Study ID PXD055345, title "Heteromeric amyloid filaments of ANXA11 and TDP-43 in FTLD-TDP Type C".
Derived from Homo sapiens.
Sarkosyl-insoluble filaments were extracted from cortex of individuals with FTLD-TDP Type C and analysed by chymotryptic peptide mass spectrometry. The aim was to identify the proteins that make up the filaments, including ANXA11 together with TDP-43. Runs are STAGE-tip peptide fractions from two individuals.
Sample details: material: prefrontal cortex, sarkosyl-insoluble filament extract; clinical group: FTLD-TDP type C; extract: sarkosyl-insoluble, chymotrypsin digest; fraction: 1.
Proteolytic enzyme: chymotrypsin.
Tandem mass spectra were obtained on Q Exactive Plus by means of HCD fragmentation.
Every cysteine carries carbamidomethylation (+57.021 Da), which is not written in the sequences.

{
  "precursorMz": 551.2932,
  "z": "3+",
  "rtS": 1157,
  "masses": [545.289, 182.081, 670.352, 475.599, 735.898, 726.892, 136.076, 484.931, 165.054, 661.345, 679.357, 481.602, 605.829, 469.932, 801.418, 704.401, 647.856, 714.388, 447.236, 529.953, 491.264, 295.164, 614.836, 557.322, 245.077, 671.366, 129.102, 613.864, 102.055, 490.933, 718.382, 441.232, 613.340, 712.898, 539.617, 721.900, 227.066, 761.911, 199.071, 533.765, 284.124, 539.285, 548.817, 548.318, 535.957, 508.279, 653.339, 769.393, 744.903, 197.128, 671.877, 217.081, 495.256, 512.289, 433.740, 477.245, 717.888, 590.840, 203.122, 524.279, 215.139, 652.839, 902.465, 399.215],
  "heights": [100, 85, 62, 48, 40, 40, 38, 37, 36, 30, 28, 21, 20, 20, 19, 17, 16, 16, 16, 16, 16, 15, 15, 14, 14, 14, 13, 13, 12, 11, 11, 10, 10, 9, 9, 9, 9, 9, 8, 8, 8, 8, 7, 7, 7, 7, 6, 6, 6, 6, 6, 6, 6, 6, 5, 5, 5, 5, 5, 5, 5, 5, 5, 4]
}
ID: EDLNKRKDTKEIY (very high)
Modifications: none
Precursor mass error: +0.0 ppm
Matched intensity: 52%
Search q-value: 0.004
Neutral mass: 1650.858 Da
Residues whose order the peaks leave open: K5-K10
Marked peaks: 545.289 (prec-H2O+++), 182.081 (y1), 670.352 (b11-H2O++), 735.898 (b12++), 726.892 (b12-H2O++), 136.076 (immonium Y), 679.357 (b11++), 605.829 (b10-H2O++), 704.401 (y11++), 647.856 (y10++), 491.264 (b8-H2O++), 295.164 (y2), 614.836 (b10++), 245.077 (b2), 102.055 (a1), 227.066 (b2-H2O), 761.911 (y12++), 508.279 (y12+++), 217.081 (a2), 433.740 (b7-H2O++), 590.840 (y9++)